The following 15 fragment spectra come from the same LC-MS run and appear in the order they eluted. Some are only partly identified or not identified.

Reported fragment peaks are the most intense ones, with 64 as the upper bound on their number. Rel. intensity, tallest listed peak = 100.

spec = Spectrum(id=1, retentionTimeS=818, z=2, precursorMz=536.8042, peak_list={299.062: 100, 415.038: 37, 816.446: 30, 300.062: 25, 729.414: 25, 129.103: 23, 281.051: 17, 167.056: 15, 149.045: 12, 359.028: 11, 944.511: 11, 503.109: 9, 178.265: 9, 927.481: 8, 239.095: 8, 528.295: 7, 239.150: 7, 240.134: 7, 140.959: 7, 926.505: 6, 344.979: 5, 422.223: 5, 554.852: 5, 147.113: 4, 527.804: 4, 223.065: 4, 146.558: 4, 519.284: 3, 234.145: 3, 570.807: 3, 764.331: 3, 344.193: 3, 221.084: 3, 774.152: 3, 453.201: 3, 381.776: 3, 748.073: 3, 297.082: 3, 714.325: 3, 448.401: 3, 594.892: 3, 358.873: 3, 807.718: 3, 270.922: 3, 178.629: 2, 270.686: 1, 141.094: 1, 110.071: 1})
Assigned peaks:
  147.113 y(1) +K
  234.145 y(2) +S
  422.223 y(4) +ST
  729.414 y(7) +PPI
  816.446 y(8) +S
  944.511 y(9) +Q
  344.193 b(3) +KQS
  129.103 y(1)-H2O
  927.481 y(9)-NH3
  239.150 b(2)-H2O
  240.134 b(2)-NH3
  528.295 p-NH3++
ID: KQSPPISTSK, confident, 99%
Modified residues: none | Matched intensity: 29% | Bonds covered: 6 of 9

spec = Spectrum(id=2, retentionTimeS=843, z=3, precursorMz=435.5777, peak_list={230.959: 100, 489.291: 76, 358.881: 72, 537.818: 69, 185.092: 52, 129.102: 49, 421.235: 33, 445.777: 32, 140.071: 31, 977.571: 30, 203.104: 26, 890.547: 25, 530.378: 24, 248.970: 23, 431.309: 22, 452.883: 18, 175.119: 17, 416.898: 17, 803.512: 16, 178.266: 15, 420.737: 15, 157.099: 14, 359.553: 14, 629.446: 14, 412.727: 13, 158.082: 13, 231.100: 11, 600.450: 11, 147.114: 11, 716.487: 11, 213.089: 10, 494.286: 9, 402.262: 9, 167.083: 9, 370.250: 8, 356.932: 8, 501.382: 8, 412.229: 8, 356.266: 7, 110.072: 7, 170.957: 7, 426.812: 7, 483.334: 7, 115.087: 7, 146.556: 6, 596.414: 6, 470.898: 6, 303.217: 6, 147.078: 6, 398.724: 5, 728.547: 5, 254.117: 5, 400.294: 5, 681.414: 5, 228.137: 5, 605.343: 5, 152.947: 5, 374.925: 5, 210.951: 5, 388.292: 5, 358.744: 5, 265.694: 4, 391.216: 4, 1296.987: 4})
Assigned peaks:
  175.119 y(1) +R
  303.217 y(2) +K
  431.309 y(3) +K
  530.378 y(4) +V
  265.694 y(4)++
  629.446 y(5) +V
  716.487 y(6) +S
  358.744 y(6)++
  803.512 y(7) +S
  402.262 y(7)++
  890.547 y(8) +S
  445.777 y(8)++
  977.571 y(9) +S
  489.291 y(9)++
  537.818 y(10)++ +P
  358.881 y(10)+++
  231.100 b(2) +ET
  213.089 b(2)-H2O
  203.104 a(2)
  356.266 internal-VKK
ID: ETPSSSSVVKKR, confident, 99%
Modified residues: none | Matched intensity: 45% | Bonds covered: 10 of 11

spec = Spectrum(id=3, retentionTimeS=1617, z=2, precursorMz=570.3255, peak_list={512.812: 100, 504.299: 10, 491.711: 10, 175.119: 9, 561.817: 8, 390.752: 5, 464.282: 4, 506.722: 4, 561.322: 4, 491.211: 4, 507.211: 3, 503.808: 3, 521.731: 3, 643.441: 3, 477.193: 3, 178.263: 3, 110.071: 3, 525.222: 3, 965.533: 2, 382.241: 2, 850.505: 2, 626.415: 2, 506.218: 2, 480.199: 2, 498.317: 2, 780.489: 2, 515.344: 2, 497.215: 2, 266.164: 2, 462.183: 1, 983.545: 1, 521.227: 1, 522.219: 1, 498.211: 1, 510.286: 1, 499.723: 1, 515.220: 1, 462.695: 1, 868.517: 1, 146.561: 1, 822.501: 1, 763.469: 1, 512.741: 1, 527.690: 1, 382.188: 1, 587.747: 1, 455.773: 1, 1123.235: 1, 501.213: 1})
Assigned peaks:
  175.119 y(1) +R
  515.344 y(4) +AIR
  643.441 y(5) +K
  780.489 y(6) +H
  390.752 y(6)++
  464.282 y(7)++ +F
  512.812 y(8)++ +P
  497.215 b(4)
  965.533 b(8)
  498.317 y(4)-NH3
  626.415 y(5)-NH3
  763.469 y(6)-NH3
  382.241 y(6)-NH3++
  455.773 y(7)-NH3++
  504.299 y(8)-NH3++
  561.322 p-H2O++
  561.817 p-NH3++
  266.164 internal-HK
  382.188 internal-PFH
  510.286 internal-PFHK
  110.071 immonium H
ID: DPFHKAIRR, confident, 99%
Modified residues: none | Matched intensity: 73% | Bonds covered: 6 of 8

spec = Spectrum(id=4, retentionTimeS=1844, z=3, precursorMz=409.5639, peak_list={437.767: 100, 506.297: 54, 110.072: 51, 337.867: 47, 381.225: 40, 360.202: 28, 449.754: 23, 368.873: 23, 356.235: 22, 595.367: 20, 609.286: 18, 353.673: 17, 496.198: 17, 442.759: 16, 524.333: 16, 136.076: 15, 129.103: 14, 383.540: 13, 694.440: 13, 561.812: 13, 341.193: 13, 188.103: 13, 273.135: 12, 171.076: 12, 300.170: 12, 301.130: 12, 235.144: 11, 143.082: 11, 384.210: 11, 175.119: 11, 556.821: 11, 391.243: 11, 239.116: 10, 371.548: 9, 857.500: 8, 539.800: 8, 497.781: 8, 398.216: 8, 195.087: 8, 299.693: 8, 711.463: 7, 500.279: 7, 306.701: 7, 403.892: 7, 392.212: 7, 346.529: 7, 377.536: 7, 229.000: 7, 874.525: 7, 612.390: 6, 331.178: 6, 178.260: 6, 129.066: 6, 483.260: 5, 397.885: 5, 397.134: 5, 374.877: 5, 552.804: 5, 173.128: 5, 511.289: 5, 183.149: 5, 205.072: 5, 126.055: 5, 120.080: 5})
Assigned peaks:
  612.390 y(5)
  306.701 y(5)++
  711.463 y(6) +V
  356.235 y(6)++
  874.525 y(7) +Y
  437.767 y(7)++
  506.297 y(8)++ +H
  337.867 y(8)+++
  556.821 y(9)++ +T
  371.548 y(9)+++
  524.333 y(4)-NH3
  595.367 y(5)-NH3
  694.440 y(6)-NH3
  857.500 y(7)-NH3
  497.781 y(8)-NH3++
  188.103 a(2)
  403.892 p-NH3+++
  239.116 internal-TH
  273.135 internal-HY-CO
  301.130 internal-HY
  110.072 immonium H
  136.076 immonium Y
ID: NTHYVAPRRL, tentative, 60%; else NTHYVAPRRI, doubtful, 35%

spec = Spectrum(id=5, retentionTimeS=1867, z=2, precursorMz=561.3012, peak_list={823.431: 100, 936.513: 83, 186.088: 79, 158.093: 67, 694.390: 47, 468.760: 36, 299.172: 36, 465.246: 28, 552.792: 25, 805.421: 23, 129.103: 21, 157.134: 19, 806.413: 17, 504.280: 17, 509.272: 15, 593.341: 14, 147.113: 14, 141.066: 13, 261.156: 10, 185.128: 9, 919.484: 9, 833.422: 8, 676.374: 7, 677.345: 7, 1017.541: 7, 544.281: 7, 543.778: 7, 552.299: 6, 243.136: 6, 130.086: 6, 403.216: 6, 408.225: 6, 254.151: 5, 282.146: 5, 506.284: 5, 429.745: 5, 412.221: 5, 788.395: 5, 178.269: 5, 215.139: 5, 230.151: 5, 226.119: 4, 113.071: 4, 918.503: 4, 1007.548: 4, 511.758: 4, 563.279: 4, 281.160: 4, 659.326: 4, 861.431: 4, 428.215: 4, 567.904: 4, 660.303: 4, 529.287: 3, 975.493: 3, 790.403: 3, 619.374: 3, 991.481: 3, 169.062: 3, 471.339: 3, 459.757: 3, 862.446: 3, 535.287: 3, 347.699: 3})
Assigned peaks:
  147.113 y(1) +K
  261.156 y(2) +N
  408.225 y(3) +F
  465.246 y(4) +G
  593.341 y(5) +K
  694.390 y(6) +T
  347.699 y(6)++
  823.431 y(7) +E
  412.221 y(7)++
  936.513 y(8) +I
  468.760 y(8)++
  1007.548 y(9) +A
  504.280 y(9)++
  186.088 b(2) +NA
  299.172 b(3) +I
  428.215 b(4) +E
  975.493 b(9)
  129.103 y(1)-H2O
  130.086 y(1)-NH3
  676.374 y(6)-H2O
  805.421 y(7)-H2O
  806.413 y(7)-NH3
  403.216 y(7)-H2O++
  918.503 y(8)-H2O
  919.484 y(8)-NH3
  459.757 y(8)-H2O++
  169.062 b(2)-NH3
  281.160 b(3)-H2O
  282.146 b(3)-NH3
  158.093 a(2)
  552.299 p-H2O++
  552.792 p-NH3++
  157.134 internal-AI-CO
  185.128 internal-AI
  215.139 internal-IE-CO
  230.151 internal-TK
  243.136 internal-IE
ID: NAIETKGFNK, confident, 99%
Modified residues: none | Matched intensity: 84% | Bonds covered: 9 of 9

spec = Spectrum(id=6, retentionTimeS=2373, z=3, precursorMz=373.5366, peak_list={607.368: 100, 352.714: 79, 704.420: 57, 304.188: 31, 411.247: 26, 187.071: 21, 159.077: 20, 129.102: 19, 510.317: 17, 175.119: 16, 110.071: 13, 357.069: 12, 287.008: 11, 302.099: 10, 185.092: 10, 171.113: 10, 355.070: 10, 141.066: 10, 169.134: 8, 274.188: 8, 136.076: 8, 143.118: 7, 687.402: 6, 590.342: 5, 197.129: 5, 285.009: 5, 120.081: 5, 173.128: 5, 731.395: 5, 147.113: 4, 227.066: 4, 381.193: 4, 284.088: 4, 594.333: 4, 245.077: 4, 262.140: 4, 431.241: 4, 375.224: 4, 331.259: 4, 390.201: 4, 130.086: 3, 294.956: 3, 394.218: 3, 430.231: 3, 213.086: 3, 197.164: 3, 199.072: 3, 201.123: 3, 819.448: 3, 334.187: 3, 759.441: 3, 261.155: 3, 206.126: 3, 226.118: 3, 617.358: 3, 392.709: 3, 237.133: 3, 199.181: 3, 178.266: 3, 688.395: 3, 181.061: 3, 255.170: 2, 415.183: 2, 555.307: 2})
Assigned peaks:
  175.119 y(1) +R
  274.188 y(2) +V
  411.247 y(3) +H
  206.126 y(3)++
  510.317 y(4) +V
  607.368 y(5) +P
  304.188 y(5)++
  704.420 y(6) +P
  352.714 y(6)++
  819.448 y(7) +D
  171.113 b(2) +LG
  415.183 b(4) +ED
  394.218 y(3)-NH3
  590.342 y(5)-NH3
  143.118 a(2)
  159.077 internal-GE-CO
  169.134 internal-PV-CO
  185.092 internal-DP-CO
  187.071 internal-GE
  197.129 internal-PV
  213.086 internal-DP
  227.066 internal-ED-H2O
  237.133 internal-VH
  245.077 internal-ED
  284.088 internal-GED-H2O
  302.099 internal-GED
  334.187 internal-PVH
  431.241 internal-PPVH
  110.071 immonium H
ID: LGEDPPVHVR, confident, 99%
Modified residues: none | Matched intensity: 74% | Bonds covered: 8 of 9

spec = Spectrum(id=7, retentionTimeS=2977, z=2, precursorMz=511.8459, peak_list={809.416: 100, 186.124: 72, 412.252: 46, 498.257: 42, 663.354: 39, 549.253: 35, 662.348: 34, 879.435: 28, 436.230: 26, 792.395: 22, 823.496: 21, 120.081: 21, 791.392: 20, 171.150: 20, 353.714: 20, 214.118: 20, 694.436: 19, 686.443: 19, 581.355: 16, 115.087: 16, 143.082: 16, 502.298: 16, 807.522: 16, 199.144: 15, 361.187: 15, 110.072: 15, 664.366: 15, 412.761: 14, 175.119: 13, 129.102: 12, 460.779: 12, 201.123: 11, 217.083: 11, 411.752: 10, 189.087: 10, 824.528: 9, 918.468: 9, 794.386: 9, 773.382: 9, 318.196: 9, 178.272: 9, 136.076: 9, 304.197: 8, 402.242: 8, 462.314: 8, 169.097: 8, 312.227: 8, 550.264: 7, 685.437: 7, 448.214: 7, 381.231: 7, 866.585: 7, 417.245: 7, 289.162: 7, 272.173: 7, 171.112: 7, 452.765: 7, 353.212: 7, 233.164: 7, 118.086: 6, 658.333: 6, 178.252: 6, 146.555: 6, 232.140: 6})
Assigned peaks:
  175.119 y(1) +R
  272.173 y(2) +P
  462.314 y(8)++
  199.144 b(2) +VV
  312.227 b(3) +I
  581.355 y(5)-NH3
  694.436 y(6)-NH3
  807.522 y(7)-NH3
  171.150 a(2)
ID: VVIIVRAPR, fairly confident, 85%; else another sequence or form, doubtful, 15%
Modified residues: none | Matched intensity: 12% | Bonds covered: 5 of 8

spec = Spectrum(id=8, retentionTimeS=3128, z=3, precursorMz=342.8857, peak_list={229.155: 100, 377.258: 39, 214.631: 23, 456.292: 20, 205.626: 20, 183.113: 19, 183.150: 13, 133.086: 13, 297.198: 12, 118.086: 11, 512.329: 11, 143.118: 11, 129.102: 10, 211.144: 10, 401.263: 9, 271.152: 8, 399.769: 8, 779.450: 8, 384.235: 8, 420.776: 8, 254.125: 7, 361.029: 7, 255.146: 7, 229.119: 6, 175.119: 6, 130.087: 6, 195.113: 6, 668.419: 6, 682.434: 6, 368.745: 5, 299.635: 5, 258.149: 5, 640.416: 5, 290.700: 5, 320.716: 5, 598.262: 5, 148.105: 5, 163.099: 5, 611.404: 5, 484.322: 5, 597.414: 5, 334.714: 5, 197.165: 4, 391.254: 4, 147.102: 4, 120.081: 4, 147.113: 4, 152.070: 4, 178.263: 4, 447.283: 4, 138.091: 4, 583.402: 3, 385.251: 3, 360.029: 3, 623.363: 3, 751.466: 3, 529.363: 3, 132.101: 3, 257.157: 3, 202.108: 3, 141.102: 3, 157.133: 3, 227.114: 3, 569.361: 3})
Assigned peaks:
  118.086 y(1) +V
  271.152 b(2) +NR
  384.235 b(3) +L
  512.329 b(4) +K
  611.404 b(5) +V
  668.419 b(6) +G
  334.714 b(6)++
  391.254 b(7)++ +L
  229.119 y(2)-NH3
  254.125 b(2)-NH3
  297.198 b(5)-H2O++
  583.402 a(5)
ID: NRLKVGLQV, confident, 99%
Modified residues: none | Matched intensity: 16% | Bonds covered: 7 of 8

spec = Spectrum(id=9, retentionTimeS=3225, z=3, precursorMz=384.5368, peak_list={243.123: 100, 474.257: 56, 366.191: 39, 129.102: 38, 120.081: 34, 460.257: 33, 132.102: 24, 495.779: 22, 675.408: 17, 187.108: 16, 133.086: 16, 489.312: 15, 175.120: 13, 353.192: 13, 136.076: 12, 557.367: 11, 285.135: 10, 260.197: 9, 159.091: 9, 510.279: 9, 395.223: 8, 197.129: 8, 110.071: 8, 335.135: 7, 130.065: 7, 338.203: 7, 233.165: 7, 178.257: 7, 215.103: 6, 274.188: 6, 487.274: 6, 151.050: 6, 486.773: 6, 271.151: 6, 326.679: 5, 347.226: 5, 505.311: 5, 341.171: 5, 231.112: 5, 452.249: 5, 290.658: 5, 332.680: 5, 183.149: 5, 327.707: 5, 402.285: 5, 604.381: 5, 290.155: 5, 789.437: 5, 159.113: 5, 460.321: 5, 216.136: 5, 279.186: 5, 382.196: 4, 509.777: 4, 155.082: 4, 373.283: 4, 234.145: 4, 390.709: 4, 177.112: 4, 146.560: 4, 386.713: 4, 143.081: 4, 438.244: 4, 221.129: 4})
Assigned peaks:
  175.120 y(1) +R
  274.188 y(2) +V
  402.285 y(3) +K
  489.312 y(4) +S
  338.203 y(5)++ +W
  789.437 y(6) +N
  395.223 y(6)++
  386.713 y(6)-NH3++
  510.279 y(8)-H2O++
  120.081 immonium F
  159.091 immonium W
ID: NTFNWSKVR, confident, 99%
Modified residues: none | Matched intensity: 16% | Bonds covered: 6 of 8

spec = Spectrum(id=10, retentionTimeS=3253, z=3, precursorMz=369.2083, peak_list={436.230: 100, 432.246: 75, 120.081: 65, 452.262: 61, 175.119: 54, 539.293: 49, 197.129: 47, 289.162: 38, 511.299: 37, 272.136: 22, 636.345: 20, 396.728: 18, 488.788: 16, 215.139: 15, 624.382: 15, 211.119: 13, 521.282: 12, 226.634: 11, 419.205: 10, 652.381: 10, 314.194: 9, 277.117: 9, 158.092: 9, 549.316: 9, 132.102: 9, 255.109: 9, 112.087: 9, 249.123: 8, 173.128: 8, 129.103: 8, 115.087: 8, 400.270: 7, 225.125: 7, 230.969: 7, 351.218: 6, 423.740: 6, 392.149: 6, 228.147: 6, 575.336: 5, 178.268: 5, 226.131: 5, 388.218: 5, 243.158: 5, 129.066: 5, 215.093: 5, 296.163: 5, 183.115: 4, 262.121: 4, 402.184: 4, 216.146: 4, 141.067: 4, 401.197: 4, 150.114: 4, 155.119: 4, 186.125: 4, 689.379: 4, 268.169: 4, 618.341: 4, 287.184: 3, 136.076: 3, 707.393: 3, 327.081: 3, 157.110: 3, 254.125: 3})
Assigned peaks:
  175.119 y(1) +R
  289.162 y(2) +N
  436.230 y(3) +F
  549.316 y(4) +L
  636.345 y(5) +S
  396.728 y(6)++ +R
  432.246 y(7)++ +A
  488.788 y(8)++ +L
  157.110 y(1)-H2O
  158.092 y(1)-NH3
  272.136 y(2)-NH3
  419.205 y(3)-NH3
  618.341 y(5)-H2O
  388.218 y(6)-NH3++
  225.125 b(2)-H2O
  296.163 b(3)-H2O
  452.262 b(4)-H2O
  226.634 b(4)-H2O++
  539.293 b(5)-H2O
  652.381 b(6)-H2O
  215.139 a(2)
  228.147 internal-AR
  262.121 internal-FN
  112.087 immonium R-NH3
  120.081 immonium F
ID: ELARSLFNR, confident, 99%
Modified residues: none | Matched intensity: 67% | Bonds covered: 8 of 8

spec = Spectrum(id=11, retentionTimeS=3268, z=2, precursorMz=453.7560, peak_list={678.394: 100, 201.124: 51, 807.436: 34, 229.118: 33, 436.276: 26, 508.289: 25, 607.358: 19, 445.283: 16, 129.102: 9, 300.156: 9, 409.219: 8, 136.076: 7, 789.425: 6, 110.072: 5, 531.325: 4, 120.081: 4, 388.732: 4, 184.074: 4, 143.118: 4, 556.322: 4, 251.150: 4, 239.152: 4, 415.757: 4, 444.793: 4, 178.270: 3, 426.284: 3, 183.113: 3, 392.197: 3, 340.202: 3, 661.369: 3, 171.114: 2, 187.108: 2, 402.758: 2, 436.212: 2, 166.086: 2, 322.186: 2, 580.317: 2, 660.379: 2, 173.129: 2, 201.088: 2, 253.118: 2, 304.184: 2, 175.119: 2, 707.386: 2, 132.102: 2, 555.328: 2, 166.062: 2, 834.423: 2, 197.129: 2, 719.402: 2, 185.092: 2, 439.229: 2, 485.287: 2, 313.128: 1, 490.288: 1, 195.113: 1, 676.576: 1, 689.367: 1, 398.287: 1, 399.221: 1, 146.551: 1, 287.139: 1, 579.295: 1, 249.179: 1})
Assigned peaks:
  166.086 y(1) +F
  253.118 y(2) +S
  409.219 y(3) +R
  508.289 y(4) +V
  607.358 y(5) +V
  304.184 y(5)++
  678.394 y(6) +A
  807.436 y(7) +E
  229.118 b(2) +VE
  300.156 b(3) +A
  399.221 b(4) +V
  392.197 y(3)-NH3
  660.379 y(6)-H2O
  661.369 y(6)-NH3
  789.425 y(7)-H2O
  201.124 a(2)
  143.118 internal-AV-CO
  171.114 internal-AV
  201.088 internal-EA
  426.284 internal-AVVR
  120.081 immonium F
ID: VEAVVRSF, confident, 99%
Modified residues: none | Matched intensity: 68% | Bonds covered: 7 of 7

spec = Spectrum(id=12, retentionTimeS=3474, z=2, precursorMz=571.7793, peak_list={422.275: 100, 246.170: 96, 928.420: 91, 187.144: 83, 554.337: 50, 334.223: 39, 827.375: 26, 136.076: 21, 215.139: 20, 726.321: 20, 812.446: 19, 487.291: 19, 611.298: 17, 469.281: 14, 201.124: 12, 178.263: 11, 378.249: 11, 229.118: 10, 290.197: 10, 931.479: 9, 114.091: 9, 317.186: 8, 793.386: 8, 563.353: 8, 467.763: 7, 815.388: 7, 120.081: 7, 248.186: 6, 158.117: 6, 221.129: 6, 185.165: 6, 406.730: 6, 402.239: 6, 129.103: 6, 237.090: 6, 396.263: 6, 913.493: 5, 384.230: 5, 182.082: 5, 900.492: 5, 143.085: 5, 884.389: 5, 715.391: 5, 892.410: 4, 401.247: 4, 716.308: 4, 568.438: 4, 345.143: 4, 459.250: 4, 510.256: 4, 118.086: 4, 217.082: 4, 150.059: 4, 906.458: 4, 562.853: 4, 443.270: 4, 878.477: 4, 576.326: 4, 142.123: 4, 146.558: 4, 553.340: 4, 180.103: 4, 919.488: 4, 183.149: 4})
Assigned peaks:
  510.256 y(4)
  611.298 y(5) +T
  726.321 y(6) +D
  827.375 y(7) +T
  928.420 y(8) +T
  215.139 b(2) +TI
  187.144 a(2)
  120.081 immonium F
ID: TITTDTGFMR, confident, 99%
Modified residues: none | Matched intensity: 30% | Bonds covered: 5 of 9

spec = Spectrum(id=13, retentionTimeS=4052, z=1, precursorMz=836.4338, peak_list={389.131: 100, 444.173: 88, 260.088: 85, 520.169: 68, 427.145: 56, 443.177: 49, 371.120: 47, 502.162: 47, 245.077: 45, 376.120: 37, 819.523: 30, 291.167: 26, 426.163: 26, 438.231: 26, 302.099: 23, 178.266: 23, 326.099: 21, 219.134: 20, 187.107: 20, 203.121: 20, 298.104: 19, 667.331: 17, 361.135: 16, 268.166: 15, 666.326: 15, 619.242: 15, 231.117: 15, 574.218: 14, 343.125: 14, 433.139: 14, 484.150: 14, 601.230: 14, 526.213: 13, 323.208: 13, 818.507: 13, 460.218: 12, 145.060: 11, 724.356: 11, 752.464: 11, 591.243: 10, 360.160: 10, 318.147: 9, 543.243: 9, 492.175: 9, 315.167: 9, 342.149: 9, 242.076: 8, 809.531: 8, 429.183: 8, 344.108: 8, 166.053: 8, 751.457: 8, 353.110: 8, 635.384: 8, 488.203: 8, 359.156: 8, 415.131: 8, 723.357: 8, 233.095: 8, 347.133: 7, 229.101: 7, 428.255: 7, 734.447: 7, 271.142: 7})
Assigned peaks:
  291.167 y(3) +SGK
  438.231 y(4) +F
  666.326 y(6) +PM
  723.357 y(7) +G
  268.166 b(3) +LGP
ID: LGPMFSGK, fairly confident, 90%
Modified residues: none | Matched intensity: 7% | Bonds covered: 5 of 7

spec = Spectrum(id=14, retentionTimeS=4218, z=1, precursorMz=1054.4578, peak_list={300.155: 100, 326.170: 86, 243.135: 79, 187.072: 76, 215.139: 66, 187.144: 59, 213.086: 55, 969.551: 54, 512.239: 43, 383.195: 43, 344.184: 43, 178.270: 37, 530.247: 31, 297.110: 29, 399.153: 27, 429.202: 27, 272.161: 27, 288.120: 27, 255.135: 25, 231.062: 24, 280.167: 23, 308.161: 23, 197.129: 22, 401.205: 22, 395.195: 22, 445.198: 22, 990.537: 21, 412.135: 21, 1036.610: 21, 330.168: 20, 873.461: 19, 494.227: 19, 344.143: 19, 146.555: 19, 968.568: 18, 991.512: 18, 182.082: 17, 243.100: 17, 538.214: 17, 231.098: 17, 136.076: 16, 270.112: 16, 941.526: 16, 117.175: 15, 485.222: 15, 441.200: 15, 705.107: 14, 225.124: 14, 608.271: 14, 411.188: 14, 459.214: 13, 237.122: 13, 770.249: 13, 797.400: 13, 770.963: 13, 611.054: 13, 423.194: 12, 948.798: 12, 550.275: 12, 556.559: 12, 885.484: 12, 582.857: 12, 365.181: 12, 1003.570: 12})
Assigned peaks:
  182.082 y(1) +Y
  297.110 y(2) +D
  412.135 y(3) +D
  187.072 b(2) +GE
  300.155 b(3) +I
  429.202 b(4) +E
  530.247 b(5) +T
  411.188 b(4)-H2O
  512.239 b(5)-H2O
  272.161 a(3)
  401.205 a(4)
  326.170 internal-IET-H2O
  330.168 internal-TLD
  344.184 internal-IET
  136.076 immonium Y
ID: GEIETLDDY, confident, 99%
Modified residues: none | Matched intensity: 34% | Bonds covered: 7 of 8

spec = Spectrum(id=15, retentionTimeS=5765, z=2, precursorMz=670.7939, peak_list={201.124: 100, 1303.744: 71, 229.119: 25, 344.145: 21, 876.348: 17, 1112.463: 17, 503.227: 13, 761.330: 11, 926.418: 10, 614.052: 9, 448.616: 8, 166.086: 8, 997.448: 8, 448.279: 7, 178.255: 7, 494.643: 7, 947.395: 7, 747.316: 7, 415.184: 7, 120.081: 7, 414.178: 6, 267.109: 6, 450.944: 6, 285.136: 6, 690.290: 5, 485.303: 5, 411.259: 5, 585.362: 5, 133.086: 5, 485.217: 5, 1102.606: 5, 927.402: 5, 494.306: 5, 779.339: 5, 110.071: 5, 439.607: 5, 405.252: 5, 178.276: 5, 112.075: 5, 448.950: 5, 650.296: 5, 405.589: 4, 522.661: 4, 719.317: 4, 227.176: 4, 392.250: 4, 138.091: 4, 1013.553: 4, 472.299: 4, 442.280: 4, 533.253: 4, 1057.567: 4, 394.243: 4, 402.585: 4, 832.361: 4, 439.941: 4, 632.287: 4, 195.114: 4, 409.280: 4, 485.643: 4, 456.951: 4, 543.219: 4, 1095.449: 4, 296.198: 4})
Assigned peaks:
  166.086 y(1) +F
  503.227 y(4) +HEA
  650.296 y(5) +F
  779.339 y(6) +E
  926.418 y(7) +F
  997.448 y(8) +A
  1112.463 y(9) +D
  229.119 b(2) +DI
  344.145 b(3) +D
  415.184 b(4) +A
  485.217 y(4)-H2O
  632.287 y(5)-H2O
  761.330 y(6)-H2O
  201.124 a(2)
  267.109 internal-HE
  285.136 internal-FH
  414.178 internal-EFH
  543.219 internal-EFHE
  110.071 immonium H
  120.081 immonium F
ID: DIDAFEFHEAF, confident, 99%
Modified residues: none | Matched intensity: 48% | Bonds covered: 7 of 10

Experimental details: Biological source: Homo sapiens. Protease digestion: not performed. The spectra were recorded with HCD fragmentation.